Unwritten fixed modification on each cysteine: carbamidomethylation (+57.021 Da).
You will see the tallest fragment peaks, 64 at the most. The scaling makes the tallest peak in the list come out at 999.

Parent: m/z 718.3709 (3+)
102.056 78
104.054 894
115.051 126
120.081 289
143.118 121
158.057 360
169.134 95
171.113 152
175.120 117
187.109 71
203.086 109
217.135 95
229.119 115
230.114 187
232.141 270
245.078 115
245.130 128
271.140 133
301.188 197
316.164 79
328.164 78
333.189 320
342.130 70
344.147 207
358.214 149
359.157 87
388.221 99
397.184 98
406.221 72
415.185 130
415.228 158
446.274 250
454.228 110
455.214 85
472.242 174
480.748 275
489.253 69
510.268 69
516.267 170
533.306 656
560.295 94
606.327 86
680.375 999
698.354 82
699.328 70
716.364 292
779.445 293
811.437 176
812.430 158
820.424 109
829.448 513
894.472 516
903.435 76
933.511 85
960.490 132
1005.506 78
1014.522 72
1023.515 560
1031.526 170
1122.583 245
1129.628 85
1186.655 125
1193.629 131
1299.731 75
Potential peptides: {"QTELPFLMAVEDVFSITGR": "99%"}
Mass error: +1.6 ppm; Backbone bonds with an ion: 16 of 18; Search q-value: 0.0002; Order taken from the database: Q1-T2, P5-F6
Assignments:
102.056,immonium E
104.054,immonium M
120.081,immonium F
143.118,AV-CO internal
171.113,AV internal
175.120,y1
203.086,MA internal
217.135,PF-CO internal
229.119,VE internal
230.114,b2
232.141,y2
245.078,ED internal
245.130,PF internal
316.164,y3-NH3
333.189,y3
342.130,b3-NH3
344.147,VED internal
358.214,LPF internal
359.157,b3
415.185,AVED internal
446.274,y4
454.228,b4-H2O
455.214,b4-NH3
472.242,b4
489.253,PFLM internal
533.306,y5
560.295,PFLMA internal
680.375,y6
698.354,b6-H2O
716.364,b6
779.445,y7
811.437,b7-H2O
812.430,b7-NH3
829.448,b7
894.472,y8
960.490,b8
1005.506,y9-H2O
1023.515,y9
1031.526,b9
1122.583,y10
1193.629,y11

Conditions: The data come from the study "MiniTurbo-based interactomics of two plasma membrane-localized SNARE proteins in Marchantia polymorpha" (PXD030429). Source species: Marchantia polymorpha. The study sets up miniTurbo-based proximity biotin labelling in the liverwort Marchantia polymorpha, using the plasma membrane SNARE proteins MpSYP12A and MpSYP13B as baits. Streptavidin pulldowns are compared with a Myc co-immunoprecipitation approach to identify candidate interactors of each SNARE. Protein cleavage by trypsin. Which instrument and fragmentation? Q Exactive and HCD.